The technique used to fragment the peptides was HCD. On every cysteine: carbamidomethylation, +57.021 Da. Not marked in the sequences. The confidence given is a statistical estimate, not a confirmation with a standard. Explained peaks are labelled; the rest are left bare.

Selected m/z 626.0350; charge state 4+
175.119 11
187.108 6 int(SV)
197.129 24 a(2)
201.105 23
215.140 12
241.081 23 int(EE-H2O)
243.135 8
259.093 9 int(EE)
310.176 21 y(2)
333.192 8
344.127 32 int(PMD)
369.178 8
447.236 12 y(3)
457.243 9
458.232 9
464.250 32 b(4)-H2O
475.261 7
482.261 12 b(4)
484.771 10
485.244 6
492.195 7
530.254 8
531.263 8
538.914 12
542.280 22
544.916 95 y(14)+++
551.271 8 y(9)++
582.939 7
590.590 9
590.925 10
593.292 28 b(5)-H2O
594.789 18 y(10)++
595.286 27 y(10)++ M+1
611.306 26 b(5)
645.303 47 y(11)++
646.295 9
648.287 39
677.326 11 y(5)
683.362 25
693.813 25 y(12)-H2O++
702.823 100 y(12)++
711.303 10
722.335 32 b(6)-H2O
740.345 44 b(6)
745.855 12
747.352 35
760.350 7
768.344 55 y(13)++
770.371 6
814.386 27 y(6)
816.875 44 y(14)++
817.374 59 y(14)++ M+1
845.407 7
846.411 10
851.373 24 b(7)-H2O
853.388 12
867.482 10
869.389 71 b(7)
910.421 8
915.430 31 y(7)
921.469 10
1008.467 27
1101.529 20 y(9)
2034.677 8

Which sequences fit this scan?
{"[Gln->pyro-Glu]-QLKEEEEPMDTSSVTHTEHYK": "99%"}

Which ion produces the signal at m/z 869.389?
m/z 869.389 = b(7); the first 7 residues (QLKEEEE), charge 1+.

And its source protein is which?
Heterogeneous nuclear ribonucleoprotein R (HNRNPR, O43390), residues 11 to 31.